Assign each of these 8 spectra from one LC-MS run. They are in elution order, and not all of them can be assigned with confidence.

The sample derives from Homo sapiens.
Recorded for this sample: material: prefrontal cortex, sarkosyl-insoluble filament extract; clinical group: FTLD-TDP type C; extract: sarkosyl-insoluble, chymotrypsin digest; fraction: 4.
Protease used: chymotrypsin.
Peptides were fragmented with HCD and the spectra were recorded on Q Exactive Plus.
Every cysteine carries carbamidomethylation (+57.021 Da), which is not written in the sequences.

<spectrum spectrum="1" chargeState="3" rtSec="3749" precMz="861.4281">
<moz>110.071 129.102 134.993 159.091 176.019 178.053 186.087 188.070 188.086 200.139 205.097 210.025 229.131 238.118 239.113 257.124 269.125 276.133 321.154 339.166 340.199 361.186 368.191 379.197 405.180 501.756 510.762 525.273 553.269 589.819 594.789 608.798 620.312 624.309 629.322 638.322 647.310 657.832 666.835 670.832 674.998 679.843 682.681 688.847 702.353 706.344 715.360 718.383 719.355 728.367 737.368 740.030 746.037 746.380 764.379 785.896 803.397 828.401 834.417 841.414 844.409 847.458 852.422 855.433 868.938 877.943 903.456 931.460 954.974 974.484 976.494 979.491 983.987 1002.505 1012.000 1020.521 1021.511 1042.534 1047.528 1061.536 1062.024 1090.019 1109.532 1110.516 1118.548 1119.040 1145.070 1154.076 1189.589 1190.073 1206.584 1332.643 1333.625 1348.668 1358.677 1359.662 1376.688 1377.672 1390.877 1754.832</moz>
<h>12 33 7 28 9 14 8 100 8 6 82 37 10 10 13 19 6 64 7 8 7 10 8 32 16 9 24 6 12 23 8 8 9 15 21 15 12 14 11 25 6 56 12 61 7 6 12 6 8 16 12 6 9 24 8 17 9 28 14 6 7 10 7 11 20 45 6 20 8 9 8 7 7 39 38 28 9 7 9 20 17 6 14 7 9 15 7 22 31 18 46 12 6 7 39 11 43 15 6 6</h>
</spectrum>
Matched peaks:
- 110.071: immonium H
- 159.091: immonium W
- 186.087: int(GGA)
- 205.097: y1
- 239.113: b2
- 257.124: int(GGAA)
- 269.125: int(PGGG)
- 276.133: y2
- 339.166: int(PSPG)
- 368.191: int(PGGGV)
- 379.197: int(PPPS)
- 501.756: b10-H2O^2
- 510.762: b10^2
- 629.322: b13-H2O^2
- 638.322: b13^2
- 679.843: b14-H2O^2
- 688.847: b14^2
- 728.367: b15-H2O^2
- 737.368: b15^2
- 785.896: b16^2
- 828.401: y10
- 834.417: b17^2
- 855.433: precursor-H2O^3
- 868.938: b18-H2O^2
- 877.943: b18^2
- 954.974: b20^2
- 974.484: b21-H2O^2
- 1002.505: b10-H2O
- 1012.000: b22^2
- 1020.521: b10
- 1061.536: b23^2
- 1109.532: y13
- 1118.548: b25^2
- 1119.040: b25^2 M+1
- 1145.070: b26-H2O^2
- 1154.076: b26^2
- 1189.589: b27^2
- 1206.584: y14
- 1358.677: b14-H2O
- 1359.662: b14-NH3
- 1376.688: b14
Proposed peptides: {"HTPR[+14.0157]ASPTGTPGTTPPPSPGGGVGGAAW": "80%", "another sequence or form": "20%"}
Observed mass: 2581.262 Da

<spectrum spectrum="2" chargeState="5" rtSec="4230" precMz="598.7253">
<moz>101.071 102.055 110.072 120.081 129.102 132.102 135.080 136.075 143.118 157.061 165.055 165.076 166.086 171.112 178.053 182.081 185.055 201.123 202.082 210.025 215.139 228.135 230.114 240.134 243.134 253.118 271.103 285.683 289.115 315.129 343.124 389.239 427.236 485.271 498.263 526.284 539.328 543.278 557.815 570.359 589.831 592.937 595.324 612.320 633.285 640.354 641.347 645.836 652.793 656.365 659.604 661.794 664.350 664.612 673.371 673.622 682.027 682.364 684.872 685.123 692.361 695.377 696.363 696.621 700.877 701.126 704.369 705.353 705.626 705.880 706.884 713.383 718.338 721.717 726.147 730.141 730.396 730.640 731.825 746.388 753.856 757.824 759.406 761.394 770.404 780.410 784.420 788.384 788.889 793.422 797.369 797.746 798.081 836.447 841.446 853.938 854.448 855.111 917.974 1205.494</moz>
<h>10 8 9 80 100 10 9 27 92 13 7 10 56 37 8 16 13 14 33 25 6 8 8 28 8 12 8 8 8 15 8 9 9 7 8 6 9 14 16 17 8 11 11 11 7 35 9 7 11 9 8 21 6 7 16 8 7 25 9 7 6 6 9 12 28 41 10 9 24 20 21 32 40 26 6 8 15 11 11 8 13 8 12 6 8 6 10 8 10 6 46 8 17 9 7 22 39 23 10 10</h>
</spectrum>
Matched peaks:
- 101.071: immonium Q
- 102.055: immonium E
- 120.081: immonium F
- 143.118: a2
- 166.086: y1
- 171.112: b2
- 253.118: y2
- 427.236: y11^3
- 485.271: b5
- 612.320: y17^3
- 640.354: y11^2
- 695.377: b7-H2O
- 696.363: b7-NH3
- 713.383: b7
- 721.717: y20^3
- 746.388: y13^2
- 759.406: y21^3
- 797.746: y22^3
- 798.081: y22^3 M+1
- 853.938: y16^2
- 854.448: y24^3
- 917.974: y17^2
Proposed peptides: {"AVEKGIDLTQVKGTGPDGRITKKDIDSF as its M+1 isotope": "90%"}
Modifications: none
Observed mass: 2988.590 Da (M+1 peak)
Residues the ladder does not order: A1-V2, E3-K4, T9-V11, G13-G15, P16-D17, G18-D26

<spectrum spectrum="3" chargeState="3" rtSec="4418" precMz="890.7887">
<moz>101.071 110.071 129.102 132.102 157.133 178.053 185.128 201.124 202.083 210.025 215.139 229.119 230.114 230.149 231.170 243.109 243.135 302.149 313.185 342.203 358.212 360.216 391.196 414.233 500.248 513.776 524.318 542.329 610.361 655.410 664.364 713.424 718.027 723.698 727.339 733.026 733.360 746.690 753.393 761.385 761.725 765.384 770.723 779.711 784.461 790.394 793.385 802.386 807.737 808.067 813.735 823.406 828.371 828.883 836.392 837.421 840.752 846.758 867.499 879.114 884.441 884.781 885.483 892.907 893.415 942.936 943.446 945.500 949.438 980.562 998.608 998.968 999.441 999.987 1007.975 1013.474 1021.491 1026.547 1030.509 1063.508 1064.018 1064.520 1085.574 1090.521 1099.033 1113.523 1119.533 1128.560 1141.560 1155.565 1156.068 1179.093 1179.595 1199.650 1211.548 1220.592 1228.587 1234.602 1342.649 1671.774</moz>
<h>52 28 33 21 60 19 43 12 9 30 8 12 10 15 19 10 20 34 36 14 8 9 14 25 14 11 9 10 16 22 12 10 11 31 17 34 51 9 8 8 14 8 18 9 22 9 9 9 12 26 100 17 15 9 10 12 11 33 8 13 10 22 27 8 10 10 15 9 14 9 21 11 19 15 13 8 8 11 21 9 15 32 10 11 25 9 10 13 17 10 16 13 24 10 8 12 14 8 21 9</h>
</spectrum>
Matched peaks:
- 101.071: immonium Q
- 110.071: immonium H
- 132.102: y1
- 157.133: a2
- 185.128: b2
- 201.124: int(LS)
- 202.083: int(SN)
- 215.139: int(TL)
- 229.119: int(EV)
- 230.114: int(QT)
- 230.149: int(TK)
- 231.170: y2
- 243.109: int(NQ)
- 243.135: int(LE)
- 313.185: b3
- 342.203: y3-H2O
- 360.216: y3
- 414.233: b4
- 513.776: y8^2
- 524.318: b5-H2O
- 542.329: b5
- 610.361: y5
- 655.410: b6
- 664.364: b12^2
- 727.339: y12-NH3^2
- 784.461: b7
- 836.392: y14^2
- 867.499: b8-H2O
- 884.441: precursor-H2O^3
- 884.781: precursor-NH3^3
- 893.415: b16-H2O^2
- 943.446: y16^2
- 980.562: b9-H2O
- 998.608: b9
- 998.968: y17-H2O^2
- 1007.975: y17^2
- 1021.491: b18-H2O^2
- 1026.547: y8
- 1030.509: b18^2
- 1064.520: y18^2
- 1090.521: b19-NH3^2
- 1099.033: b19^2
- 1128.560: y19^2
- 1141.560: y9
- 1155.565: b20^2
- 1156.068: b20^2 M+1
- 1179.093: y20^2
- 1179.595: y20^2 M+1
- 1199.650: b11
- 1228.587: y10
- 1234.602: y21-NH3^2
- 1342.649: y11
- 1671.774: y14
Proposed peptides: {"ALQTKLETLSNQNSDCKQHIEVL as its M+1 isotope": "99%"}
Modifications: only the fixed ones
Observed mass: 2669.344 Da (M+1 peak)
Residues the ladder does not order: A1-L2, T8-L9, S10-N11, C16-Q18

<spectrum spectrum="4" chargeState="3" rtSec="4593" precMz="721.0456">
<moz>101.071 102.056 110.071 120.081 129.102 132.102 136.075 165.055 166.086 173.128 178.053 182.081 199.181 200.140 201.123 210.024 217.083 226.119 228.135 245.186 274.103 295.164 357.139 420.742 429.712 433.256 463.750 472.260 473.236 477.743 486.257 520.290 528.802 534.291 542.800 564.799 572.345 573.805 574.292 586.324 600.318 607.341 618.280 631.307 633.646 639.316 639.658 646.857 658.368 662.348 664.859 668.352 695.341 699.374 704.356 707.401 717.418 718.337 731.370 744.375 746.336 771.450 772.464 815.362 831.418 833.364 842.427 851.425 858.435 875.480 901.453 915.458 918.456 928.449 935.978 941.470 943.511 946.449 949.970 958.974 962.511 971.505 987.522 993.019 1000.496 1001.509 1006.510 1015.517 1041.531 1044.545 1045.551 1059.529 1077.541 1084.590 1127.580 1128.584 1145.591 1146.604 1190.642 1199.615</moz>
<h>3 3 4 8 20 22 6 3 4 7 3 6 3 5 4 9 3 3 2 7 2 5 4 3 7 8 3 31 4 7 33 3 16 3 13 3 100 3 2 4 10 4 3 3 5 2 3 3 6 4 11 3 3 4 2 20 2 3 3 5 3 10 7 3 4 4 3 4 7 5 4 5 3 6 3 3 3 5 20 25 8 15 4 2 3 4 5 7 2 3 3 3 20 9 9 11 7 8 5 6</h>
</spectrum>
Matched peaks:
- 102.056: immonium E
- 132.102: y1
- 200.140: b2
- 245.186: y2
- 429.712: b7^2
- 477.743: b8-NH3^2
- 486.257: b8^2
- 534.291: b9-NH3^2
- 542.800: b9^2
- 600.318: b10^2
- 717.418: y7
- 744.375: b6
- 842.427: b15-H2O^2
- 851.425: b15^2
- 858.435: b7
- 875.480: y9
- 915.458: b17^2
- 943.511: a8
- 949.970: b18-H2O^2
- 958.974: b18^2
- 962.511: y10
- 971.505: b8
- 1006.510: b19-H2O^2
- 1015.517: b19^2
- 1045.551: y19^2
- 1059.529: y11-H2O
- 1077.541: y11
- 1084.590: b9
- 1199.615: b10
Proposed peptides: {"AKERVCNLIDSGTKEGASIL": "99%"}
Modifications: only the fixed ones
Error: -2.7 ppm
Observed mass: 2160.115 Da
Cleavage: one end was not made by the enzyme
Residues the ladder does not order: E3-C6, G12-T13, K14-E15, G16-A17

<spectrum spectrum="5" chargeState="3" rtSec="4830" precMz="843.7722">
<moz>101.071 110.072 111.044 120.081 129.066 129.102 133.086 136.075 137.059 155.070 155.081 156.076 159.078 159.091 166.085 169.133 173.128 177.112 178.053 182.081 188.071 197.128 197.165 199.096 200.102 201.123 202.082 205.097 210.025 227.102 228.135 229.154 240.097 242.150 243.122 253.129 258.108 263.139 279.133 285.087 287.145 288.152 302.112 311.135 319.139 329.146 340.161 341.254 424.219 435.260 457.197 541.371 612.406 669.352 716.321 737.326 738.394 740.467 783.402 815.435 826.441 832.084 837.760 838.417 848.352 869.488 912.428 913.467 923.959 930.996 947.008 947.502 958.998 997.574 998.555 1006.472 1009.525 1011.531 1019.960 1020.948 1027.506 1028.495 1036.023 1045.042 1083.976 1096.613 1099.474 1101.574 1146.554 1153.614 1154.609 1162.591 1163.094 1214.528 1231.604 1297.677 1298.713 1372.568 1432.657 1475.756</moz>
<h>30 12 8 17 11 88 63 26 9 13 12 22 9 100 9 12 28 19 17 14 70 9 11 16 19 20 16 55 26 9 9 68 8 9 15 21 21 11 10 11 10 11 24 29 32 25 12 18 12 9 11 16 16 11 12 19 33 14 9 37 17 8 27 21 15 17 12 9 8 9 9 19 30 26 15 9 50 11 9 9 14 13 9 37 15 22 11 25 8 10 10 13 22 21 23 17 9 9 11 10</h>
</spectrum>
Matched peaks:
- 101.071: immonium Q
- 159.091: immonium W
- 202.082: int(GGS)
- 205.097: y1
- 302.112: y2-NH3
- 311.135: int(AQE-H2O)
- 319.139: y2
- 329.146: int(AQE)
- 341.254: b3
- 435.260: b8^2
- 541.371: b5
- 612.406: b6
- 740.467: b7
- 826.441: b16^2
- 837.760: precursor-NH3^3
- 947.008: b18^2
- 947.502: b18^2 M+1
- 997.574: b9
- 1011.531: b19^2
- 1153.614: b22-H2O^2
- 1162.591: b22^2
- 1163.094: b22^2 M+1
- 1231.604: y10
- 1432.657: y13
Proposed peptides: {"KVLSLAQEQVGGSPEKLQETSNW as its M+1 isotope": "98%"}
Modifications: none
Observed mass: 2528.295 Da (M+1 peak)
Residues the ladder does not order: K1-L3, S4-L5, G11-S13, P14-K16, L17-Q18, T20-S21

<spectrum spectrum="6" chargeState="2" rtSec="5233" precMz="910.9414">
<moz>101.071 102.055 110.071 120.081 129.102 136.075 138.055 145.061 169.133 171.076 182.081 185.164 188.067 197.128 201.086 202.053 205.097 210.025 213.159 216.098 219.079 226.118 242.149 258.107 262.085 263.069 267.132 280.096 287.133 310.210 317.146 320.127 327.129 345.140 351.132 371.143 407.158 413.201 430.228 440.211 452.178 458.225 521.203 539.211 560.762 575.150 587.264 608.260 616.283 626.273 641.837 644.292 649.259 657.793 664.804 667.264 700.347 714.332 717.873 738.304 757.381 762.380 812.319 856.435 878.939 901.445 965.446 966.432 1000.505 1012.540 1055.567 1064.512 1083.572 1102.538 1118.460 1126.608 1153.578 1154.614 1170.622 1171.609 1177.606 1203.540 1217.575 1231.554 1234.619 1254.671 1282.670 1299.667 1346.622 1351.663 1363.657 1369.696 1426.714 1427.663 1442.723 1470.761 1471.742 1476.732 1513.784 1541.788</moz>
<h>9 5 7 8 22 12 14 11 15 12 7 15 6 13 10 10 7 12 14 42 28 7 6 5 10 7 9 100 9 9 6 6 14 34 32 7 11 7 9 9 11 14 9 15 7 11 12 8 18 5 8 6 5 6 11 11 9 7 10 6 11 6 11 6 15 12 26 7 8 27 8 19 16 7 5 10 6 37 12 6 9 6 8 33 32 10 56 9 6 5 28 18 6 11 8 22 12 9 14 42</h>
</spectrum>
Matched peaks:
- 101.071: immonium Q
- 102.055: immonium E
- 145.061: b2
- 185.164: int(LV-CO)
- 201.086: int(AE)
- 213.159: int(LV)
- 216.098: b3
- 219.079: int(AM[+15.9949])
- 258.107: int(GAE)
- 262.085: y2-H2O
- 263.069: y2-NH3
- 280.096: y2
- 287.133: y3-CH4SO
- 317.146: a4
- 320.127: int(TAM[+15.9949])
- 327.129: b4-H2O
- 345.140: b4
- 351.132: y3
- 407.158: int(STAM[+15.9949])
- 430.228: a5
- 440.211: b5-H2O
- 452.178: y4
- 458.225: b5
- 521.203: y5-H2O
- 539.211: y5
- 587.264: b6
- 626.273: b7-H2O
- 641.837: b13^2
- 644.292: b7
- 649.259: y6-H2O
- 667.264: y6
- 738.304: y7
- 757.381: b8
- 762.380: b16-H2O^2
- 856.435: b9
- 878.939: precursor-CH4SO^2
- 901.445: y9-CH4SO
- 965.446: y9
- 1012.540: b10
- 1064.512: y10
- 1083.572: b11
- 1154.614: b12
- 1170.622: y12-CH4SO
- 1177.606: y11
- 1217.575: y12-NH3
- 1234.619: y12
- 1254.671: a13
- 1282.670: b13
- 1299.667: y13-CH4SO
- 1346.622: y13-NH3
- 1363.657: y13
- 1369.696: b14
- 1470.761: b15
- 1476.732: y14
- 1513.784: a16
- 1541.788: b16
Proposed peptides: {"SGAELEGLVRAAQSTAM[+15.9949]N": "99%"}
Modifications: oxidation on M17
Error: -2.8 ppm
Observed mass: 1819.868 Da
Cleavage: one end was not made by the enzyme
Residues the ladder does not order: S1-G2, M17-N18

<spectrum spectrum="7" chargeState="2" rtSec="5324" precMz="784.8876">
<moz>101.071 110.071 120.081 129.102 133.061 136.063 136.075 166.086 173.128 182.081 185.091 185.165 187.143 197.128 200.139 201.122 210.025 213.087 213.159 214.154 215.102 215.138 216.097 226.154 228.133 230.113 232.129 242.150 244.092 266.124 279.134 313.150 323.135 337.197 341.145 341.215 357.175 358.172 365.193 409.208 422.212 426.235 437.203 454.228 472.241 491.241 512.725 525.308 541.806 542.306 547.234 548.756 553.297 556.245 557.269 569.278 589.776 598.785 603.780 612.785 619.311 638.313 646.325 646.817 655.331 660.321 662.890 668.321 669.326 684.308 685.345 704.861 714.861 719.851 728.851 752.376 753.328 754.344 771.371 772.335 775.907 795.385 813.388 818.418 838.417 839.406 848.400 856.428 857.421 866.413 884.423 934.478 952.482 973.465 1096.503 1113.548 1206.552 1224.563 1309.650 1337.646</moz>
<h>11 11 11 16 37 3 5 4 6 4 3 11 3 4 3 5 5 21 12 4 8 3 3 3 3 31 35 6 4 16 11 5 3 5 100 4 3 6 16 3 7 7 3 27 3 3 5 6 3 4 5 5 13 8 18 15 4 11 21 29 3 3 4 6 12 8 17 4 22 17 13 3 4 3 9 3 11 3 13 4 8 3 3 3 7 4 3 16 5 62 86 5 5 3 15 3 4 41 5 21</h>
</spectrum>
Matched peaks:
- 101.071: a2
- 110.071: immonium H
- 120.081: immonium F
- 133.061: y1
- 173.128: int(SL-CO)
- 185.091: int(PD-CO)
- 185.165: int(LV-CO)
- 201.122: int(SL)
- 213.087: int(PD)
- 213.159: int(LV)
- 214.154: int(QL-CO)
- 215.102: y2-NH3
- 216.097: int(DQ-CO)
- 232.129: y2
- 242.150: int(QL)
- 244.092: int(DQ)
- 266.124: b3
- 337.197: a4
- 341.145: int(PDQ)
- 341.215: int(QLV)
- 357.175: int(DQL)
- 365.193: b4
- 422.212: b5
- 454.228: int(LPDQ)
- 491.241: b10^2
- 548.756: b11^2
- 553.297: int(PDQLV)
- 569.278: b6
- 603.780: b12-H2O^2
- 612.785: b12^2
- 660.321: b13-H2O^2
- 668.321: y6-NH3
- 669.326: b13^2
- 684.308: b7
- 685.345: y6
- 753.328: b8-H2O
- 856.428: a9
- 866.413: b9-H2O
- 884.423: b9
- 1096.503: b11
- 1206.552: b12-H2O
- 1224.563: b12
- 1309.650: a13
- 1337.646: b13
Proposed peptides: {"AGHVGFDSLPDQLVN": "99%"}
Modifications: none
Error: -1.5 ppm
Observed mass: 1567.761 Da
Cleavage: one end was not made by the enzyme
Residues the ladder does not order: A1-H3, S8-L9

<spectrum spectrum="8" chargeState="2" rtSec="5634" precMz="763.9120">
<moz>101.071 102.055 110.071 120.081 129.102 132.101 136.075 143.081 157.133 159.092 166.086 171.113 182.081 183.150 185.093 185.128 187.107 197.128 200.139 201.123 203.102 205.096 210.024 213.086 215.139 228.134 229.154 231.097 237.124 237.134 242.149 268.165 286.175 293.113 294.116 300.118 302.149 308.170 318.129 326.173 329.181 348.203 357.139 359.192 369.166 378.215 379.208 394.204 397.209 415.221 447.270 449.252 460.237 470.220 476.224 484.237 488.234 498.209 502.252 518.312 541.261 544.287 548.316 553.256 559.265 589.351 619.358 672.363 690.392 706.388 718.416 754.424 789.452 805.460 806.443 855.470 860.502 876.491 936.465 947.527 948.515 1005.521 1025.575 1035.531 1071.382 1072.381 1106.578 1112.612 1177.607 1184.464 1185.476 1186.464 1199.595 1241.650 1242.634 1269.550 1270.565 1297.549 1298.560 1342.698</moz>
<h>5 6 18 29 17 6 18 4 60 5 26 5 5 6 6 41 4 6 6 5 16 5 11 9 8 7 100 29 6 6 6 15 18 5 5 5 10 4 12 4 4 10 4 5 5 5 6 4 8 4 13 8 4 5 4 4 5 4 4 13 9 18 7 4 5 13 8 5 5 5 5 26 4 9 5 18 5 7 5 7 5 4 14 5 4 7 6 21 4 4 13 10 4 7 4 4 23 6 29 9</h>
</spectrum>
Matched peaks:
- 102.055: immonium E
- 110.071: immonium H
- 120.081: immonium F
- 157.133: a2
- 166.086: y1
- 185.128: b2
- 237.124: y2
- 242.149: int(VAA)
- 268.165: b3-H2O
- 286.175: b3
- 300.118: int(TES-H2O)
- 308.170: int(HVA)
- 318.129: int(TES)
- 348.203: int(PIH)
- 359.192: int(SGLT)
- 379.208: int(HVAA)
- 397.209: b4-H2O
- 415.221: b4
- 447.270: int(PIHV)
- 449.252: int(TPIH)
- 484.237: b5-H2O
- 502.252: b5
- 518.312: int(PIHVA)
- 541.261: b6-H2O
- 544.287: y5
- 559.265: b6
- 754.424: y7
- 855.470: y8
- 1025.575: y10
- 1112.612: y11
- 1241.650: y12
- 1342.698: y13
Proposed peptides: {"AITESGLTPIHVAAF": "99%"}
Modifications: none
Error: -3.0 ppm
Observed mass: 1525.809 Da
Cleavage: one end was not made by the enzyme
Residues the ladder does not order: A1-I2, P9-I10, H11-A13